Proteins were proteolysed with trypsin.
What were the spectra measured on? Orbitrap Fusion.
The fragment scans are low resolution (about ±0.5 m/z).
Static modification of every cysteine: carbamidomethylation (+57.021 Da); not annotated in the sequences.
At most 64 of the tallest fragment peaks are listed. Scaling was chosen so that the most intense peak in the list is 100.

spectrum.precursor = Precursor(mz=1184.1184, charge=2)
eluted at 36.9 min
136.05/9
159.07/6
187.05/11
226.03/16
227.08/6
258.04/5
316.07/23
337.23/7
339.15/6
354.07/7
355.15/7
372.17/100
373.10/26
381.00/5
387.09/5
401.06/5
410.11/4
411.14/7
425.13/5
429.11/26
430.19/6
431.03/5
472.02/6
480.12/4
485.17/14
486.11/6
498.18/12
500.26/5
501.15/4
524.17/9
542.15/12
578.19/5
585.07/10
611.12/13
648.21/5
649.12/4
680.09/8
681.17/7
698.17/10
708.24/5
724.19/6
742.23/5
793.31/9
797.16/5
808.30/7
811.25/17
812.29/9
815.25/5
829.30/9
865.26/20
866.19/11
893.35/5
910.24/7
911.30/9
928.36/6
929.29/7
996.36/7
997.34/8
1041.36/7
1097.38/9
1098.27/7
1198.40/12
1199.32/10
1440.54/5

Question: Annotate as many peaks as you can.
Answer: 372.17 (y3+ +PQK), 485.17 (y4+ +L), 648.21 (y5+ +Y), 808.30 (y6+ +C), 865.26 (y7+ +G), 996.36 (y8+ +M), 1097.38 (y9+ +T), 1198.40 (y10+ +T), 187.05 (b2+ +SV), 316.07 (b3+ +E), 429.11 (b4+ +I), 542.15 (b5+ +L), 829.30 (b8+ +SSL), 928.36 (b9+ +V), 1041.36 (b10+ +L), 258.04 (y2-NH3+), 354.07 (y3-H2O+), 411.14 (b4-H2O+), 524.17 (b5-H2O+), 611.12 (b6-H2O+), 698.17 (b7-H2O+), 811.25 (b8-H2O+), 159.07 (a2+), 401.06 (a4+), 136.05 (immonium Y), 373.10 (y3+ M+1), 430.19 (b4+ M+1), 486.11 (y4+ M+1), 812.29 (b8-H2O+ M+1), 866.19 (y7+ M+1), 1098.27 (y9+ M+1), 1199.32 (y10+ M+1)

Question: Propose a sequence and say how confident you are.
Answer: SVEILSSLVLQTTMGCYLPQK
Confidence: 0.99

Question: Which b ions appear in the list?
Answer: b2, b3, b4, b5, b8, b9 and b10.

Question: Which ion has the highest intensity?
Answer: That peak, m/z 372.17, is y3+: the last 3 residues (PQK), charge 1+.

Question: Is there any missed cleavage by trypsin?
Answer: No site was missed.